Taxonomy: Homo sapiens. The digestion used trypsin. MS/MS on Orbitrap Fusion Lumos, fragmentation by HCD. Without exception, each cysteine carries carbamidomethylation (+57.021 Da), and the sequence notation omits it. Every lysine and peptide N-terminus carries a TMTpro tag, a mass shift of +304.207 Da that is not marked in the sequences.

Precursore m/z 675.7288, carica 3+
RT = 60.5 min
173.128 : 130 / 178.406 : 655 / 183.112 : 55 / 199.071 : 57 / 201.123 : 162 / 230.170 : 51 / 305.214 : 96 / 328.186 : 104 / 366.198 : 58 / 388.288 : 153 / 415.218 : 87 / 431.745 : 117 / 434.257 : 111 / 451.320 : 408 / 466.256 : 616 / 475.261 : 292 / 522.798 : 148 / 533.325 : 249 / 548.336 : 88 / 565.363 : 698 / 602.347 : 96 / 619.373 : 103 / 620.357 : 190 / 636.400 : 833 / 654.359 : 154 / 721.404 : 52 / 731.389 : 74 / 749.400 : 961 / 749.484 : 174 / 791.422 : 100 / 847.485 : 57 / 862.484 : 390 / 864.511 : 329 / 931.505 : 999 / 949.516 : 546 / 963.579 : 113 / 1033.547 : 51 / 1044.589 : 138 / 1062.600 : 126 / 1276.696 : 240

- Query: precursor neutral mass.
  By the relation M = (m/z − 1.00728) × 3, M is 2024.165 Da.

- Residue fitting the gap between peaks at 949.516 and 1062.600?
  Taking the difference yields 113.084, in agreement with leucine or isoleucine (L/I), residue mass 113.084.

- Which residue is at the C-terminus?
  Lysine (K)

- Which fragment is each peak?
  int IS-CO = 173.128, int IS-H2O = 183.112, int IS = 201.123, tag ion = 305.214, int IVD = 328.186, int SIVD = 415.218, b1 = 434.257, y1 = 451.320, b2 = 533.325, y2-NH3 = 548.336, y2 = 565.363, b3-H2O = 602.347, y3-NH3 = 619.373, b3 = 620.357, y3 = 636.400, a4 = 721.404, b4-H2O = 731.389, b4 = 749.400, y4 = 749.484, y5-NH3 = 847.485, b5 = 862.484, y5 = 864.511, b6-H2O = 931.505, b6 = 949.516, y6 = 963.579, b7-H2O = 1044.589, b7 = 1062.600, b9 = 1276.696

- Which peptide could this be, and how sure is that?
  EVSEISIVDIANK (near certain, 99%)

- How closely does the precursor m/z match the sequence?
  Expected m/z 675.7290; deviation -0.2 ppm.

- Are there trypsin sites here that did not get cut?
  No missed sites.

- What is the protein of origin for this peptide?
  Golgin subfamily B member 1 (GOLGB1, Q14789), residues 523 to 535.